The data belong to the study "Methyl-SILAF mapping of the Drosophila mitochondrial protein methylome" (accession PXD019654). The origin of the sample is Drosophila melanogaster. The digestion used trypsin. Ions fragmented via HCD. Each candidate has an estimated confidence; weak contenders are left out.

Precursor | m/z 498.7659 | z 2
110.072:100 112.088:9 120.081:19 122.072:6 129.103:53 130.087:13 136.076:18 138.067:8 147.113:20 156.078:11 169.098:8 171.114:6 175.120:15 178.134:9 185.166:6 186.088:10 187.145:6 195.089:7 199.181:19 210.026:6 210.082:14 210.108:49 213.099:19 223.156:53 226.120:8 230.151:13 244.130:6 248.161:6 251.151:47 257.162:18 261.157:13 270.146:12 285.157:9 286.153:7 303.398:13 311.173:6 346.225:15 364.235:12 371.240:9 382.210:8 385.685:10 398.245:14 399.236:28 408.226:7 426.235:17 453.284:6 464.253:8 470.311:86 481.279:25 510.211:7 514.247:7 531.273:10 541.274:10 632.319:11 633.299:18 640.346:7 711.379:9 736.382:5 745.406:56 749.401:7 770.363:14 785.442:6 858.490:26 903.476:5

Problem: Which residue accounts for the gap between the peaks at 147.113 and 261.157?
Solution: For a gap of 114.044, the match is asparagine (N), with residue mass 114.043.

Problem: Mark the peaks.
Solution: 147.11: y1 +K, 261.16: y2 +N, 633.30: y5 +GWE, 770.36: y6 +H, 385.69: y6²⁺, 364.24: b3 +LLH, 736.38: b6 +GWE, 129.10: y1-H2O, 130.09: y1-NH3, 244.13: y2-NH3, 346.23: b3-H2O, 199.18: a2, 510.21: HGWE internal, 110.07: imm(H)

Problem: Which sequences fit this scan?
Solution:
#1 LLHGWENK, 0.90

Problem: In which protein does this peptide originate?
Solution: Inosine triphosphate pyrophosphatase (CG8891, Q9VMW7), residues 98 to 105.

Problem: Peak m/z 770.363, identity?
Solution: The signal at m/z 770.363 corresponds to y6, namely the last 6 residues (HGWENK), charge 1+.

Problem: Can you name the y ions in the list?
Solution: y1, y2, y5 and y6.

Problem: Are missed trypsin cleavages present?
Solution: No.